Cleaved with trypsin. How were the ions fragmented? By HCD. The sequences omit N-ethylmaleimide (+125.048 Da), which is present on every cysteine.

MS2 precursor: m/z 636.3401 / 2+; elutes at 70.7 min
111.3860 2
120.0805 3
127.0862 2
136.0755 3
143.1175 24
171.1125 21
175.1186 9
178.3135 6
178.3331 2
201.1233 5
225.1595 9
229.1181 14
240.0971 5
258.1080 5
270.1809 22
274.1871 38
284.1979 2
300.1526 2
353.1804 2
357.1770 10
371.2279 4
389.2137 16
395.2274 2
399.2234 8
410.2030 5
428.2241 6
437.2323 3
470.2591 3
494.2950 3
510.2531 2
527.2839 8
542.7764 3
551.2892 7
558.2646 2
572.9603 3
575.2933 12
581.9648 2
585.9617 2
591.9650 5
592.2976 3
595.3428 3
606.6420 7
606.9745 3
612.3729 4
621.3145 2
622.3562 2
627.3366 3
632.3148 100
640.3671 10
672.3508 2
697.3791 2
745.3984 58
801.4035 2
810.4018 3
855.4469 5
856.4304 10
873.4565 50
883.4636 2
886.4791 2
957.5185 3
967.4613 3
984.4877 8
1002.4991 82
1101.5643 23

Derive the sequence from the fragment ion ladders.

Precursor m/z = 636.3401, charge = 2+, neutral mass = 1270.666 Da.

The y series is read from the C-terminus and starts from water plus a proton (19.018):
y1 175.1186: +156.1008 = R
y2 274.1871: +99.0685 = V
y3 389.2137: +115.0266 = D
y4 575.2933: +186.0796 = W
y5 632.3148: +57.0215 = G
y6 745.3984: +113.0836 = L/I
y7 873.4565: +128.0581 = Q
y8 1002.4991: +129.0426 = E
y9 1101.5643: +99.0652 = V
Gap from the last y ion to MH+: 170.11 = possibly A + V, or G + L/I (order not shown)

b-ion ladder, read starting at the N-terminus, from a single proton (1.007):
b2 171.1125: +170.1052 = possibly A + V, or G + L/I (order not shown)
b3 270.1809: +99.0684 = V
b4 399.2234: +129.0425 = E
b5 527.2839: +128.0605 = Q
b6 640.3671: +113.0832 = L/I
b8 883.4636: +243.0965 = possibly D + Q, or E + N, or G + W (order not shown)
Step from the last b ion to MH+ less water: 370.20 = a gap (residues unknown)

These steps get as far as [170.1052 Da]VEQLGWDVR, leaving the gaps open. Each L may be isoleucine.

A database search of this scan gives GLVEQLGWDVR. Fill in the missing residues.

170.1052 = GL (calculated 170.106)
Peptide mass: 1270.667 Da (calculated).

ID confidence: 99%
Ion assignments: a2 at 143.1175 | b2 at 171.1125 | y1 at 175.1186 | internal VE-CO at 201.1233 | internal VE at 229.1181 | internal EQ-H2O at 240.0971 | internal EQ at 258.1080 | b3 at 270.1809 | y2 at 274.1871 | internal VEQ at 357.1770 | a4 at 371.2279 | y3 at 389.2137 | b4 at 399.2234 | y7-H2O^2 at 428.2241 | y7^2 at 437.2323 | internal LVEQ at 470.2591 | b5-NH3 at 510.2531 | b5 at 527.2839 | y9-NH3^2 at 542.7764 | y9^2 at 551.2892 | y4-NH3 at 558.2646 | y4 at 575.2933 | a6 at 612.3729 | b6-H2O at 622.3562 | precursor-H2O^2 at 627.3366 | y5 at 632.3148 | b6 at 640.3671 | y6 at 745.3984 | y7-H2O at 855.4469 | y7-NH3 at 856.4304 | y7 at 873.4565 | b8 at 883.4636 | y8-H2O at 984.4877 | y8 at 1002.4991 | y9 at 1101.5643